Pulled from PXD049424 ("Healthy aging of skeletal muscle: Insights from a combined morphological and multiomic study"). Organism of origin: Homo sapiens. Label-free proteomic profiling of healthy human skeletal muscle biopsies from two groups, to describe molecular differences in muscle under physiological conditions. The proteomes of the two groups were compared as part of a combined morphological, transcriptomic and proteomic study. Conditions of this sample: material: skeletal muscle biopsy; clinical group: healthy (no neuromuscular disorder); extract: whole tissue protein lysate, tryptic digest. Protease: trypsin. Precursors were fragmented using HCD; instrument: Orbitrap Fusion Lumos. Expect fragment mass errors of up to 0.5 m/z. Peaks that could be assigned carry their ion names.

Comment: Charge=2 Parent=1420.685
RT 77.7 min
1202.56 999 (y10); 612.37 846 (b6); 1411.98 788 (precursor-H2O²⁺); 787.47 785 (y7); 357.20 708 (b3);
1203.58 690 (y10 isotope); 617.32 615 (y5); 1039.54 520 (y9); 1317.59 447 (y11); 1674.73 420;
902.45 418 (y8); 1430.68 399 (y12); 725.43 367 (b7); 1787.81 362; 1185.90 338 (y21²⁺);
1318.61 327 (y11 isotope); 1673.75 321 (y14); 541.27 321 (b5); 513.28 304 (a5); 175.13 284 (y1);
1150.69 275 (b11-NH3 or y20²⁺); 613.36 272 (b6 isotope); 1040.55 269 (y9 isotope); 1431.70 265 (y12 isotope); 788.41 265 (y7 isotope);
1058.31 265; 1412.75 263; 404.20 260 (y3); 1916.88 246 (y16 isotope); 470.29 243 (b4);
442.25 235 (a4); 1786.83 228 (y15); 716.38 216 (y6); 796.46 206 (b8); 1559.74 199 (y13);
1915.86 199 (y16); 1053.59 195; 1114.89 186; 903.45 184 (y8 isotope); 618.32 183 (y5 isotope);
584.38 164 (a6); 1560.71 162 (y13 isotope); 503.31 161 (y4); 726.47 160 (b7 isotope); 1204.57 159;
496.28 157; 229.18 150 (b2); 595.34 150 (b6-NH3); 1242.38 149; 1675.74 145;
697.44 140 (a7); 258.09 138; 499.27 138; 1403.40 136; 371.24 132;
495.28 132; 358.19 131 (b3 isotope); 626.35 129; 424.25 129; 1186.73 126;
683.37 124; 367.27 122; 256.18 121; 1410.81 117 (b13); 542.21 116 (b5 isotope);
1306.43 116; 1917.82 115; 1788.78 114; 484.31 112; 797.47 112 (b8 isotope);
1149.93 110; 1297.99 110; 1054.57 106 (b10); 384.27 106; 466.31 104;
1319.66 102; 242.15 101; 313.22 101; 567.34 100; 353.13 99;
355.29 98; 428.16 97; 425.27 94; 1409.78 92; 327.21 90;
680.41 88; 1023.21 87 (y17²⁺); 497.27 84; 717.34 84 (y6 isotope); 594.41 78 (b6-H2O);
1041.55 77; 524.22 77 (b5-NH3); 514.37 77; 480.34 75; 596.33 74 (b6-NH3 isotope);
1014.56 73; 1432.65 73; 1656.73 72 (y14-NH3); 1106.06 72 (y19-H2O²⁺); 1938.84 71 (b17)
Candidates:
1. VEQIAAIAQ(+0.98)ELNELDYHDAVNVNDR (confidence 0.45)
2. VEQIAAIAQELN(+0.98)ELDYHDAVNVNDR (confidence 0.40)
Too few site-determining ions to place the modification firmly.
From protein: Alpha-actinin-2 (ACTN2, P35609) | Location: 458-482